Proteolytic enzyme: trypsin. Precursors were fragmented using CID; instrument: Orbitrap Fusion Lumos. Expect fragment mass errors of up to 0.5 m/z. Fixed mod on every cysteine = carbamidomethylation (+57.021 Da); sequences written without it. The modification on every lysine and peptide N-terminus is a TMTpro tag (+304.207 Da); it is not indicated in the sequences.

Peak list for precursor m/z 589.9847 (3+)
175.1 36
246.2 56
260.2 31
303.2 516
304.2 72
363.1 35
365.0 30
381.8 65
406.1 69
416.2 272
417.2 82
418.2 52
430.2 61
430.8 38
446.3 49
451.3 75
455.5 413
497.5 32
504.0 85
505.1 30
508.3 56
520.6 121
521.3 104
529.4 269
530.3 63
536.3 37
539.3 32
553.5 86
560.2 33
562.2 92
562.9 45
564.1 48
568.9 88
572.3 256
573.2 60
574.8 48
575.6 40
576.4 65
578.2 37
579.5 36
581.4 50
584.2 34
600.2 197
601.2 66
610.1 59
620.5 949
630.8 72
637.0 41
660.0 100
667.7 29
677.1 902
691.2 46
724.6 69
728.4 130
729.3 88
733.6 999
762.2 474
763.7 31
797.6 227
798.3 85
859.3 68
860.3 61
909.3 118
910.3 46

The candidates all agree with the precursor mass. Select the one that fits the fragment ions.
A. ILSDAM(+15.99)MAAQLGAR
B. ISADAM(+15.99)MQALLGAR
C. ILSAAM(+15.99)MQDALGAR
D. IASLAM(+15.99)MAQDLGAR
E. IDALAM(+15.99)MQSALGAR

Answer B: ISADAM(+15.99)MQALLGAR.

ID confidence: 99%
Explained peaks:
175.1 → y1
246.2 → y2
303.2 → y3
416.2 → y4
529.4 → y5
600.2 → y6
728.4 → y7
859.3 → y8
430.2 → y8²⁺
504.0 → y9²⁺
539.3 → y10²⁺
691.2 → b4
909.3 → b6
455.5 → b6²⁺
520.6 → b7²⁺
620.5 → b9²⁺
677.1 → b10²⁺
733.6 → b11²⁺
762.2 → b12²⁺
797.6 → b13²⁺
417.2 → y4 isotope
530.3 → y5 isotope
601.2 → y6 isotope
910.3 → b6 isotope